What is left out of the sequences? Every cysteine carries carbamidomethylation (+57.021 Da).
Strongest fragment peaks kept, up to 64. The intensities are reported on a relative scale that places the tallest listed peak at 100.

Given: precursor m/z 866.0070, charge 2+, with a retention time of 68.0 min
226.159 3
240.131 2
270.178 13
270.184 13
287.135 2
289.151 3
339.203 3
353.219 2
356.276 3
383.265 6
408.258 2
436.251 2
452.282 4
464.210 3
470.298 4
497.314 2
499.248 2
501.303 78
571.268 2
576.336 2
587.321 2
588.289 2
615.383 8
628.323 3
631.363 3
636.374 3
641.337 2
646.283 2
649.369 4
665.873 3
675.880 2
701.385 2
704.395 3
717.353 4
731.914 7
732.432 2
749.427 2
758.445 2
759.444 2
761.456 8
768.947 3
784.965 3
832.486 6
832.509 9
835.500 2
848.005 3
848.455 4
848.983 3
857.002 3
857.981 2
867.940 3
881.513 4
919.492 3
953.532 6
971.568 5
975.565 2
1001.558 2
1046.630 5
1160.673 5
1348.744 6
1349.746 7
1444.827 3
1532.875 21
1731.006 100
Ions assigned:
- 270.184: b3
- 383.265: b4
- 452.282: b5-H2O
- 470.298: b5
- 501.303: y4
- 631.363: y11++
- 665.873: y12-H2O++
- 761.456: y6
- 832.486: y7
- 857.002: p-H2O++
- 881.513: b9-H2O
- 953.532: b10-NH3
- 1046.630: y9
- 1160.673: y10
- 1348.744: y12
- 1349.746: y12 13C
- 1444.827: y13-NH3
- 1532.875: y14
- 1731.006: p
Proposed sequence: VVALSTNTIAFIPEKK
Confidence: 50%
Lower-ranked matches: VVALSTNTLAFIPEKK, probability 50%
Leucine and isoleucine cannot be told apart here.
Precursor neutral mass: 1729.999 Da

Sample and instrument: Biological source: Flavobacterium johnsoniae. Recorded for this sample: medium: CYE medium. The proteins were cleaved with trypsin. These spectra were measured on timsTOF Pro.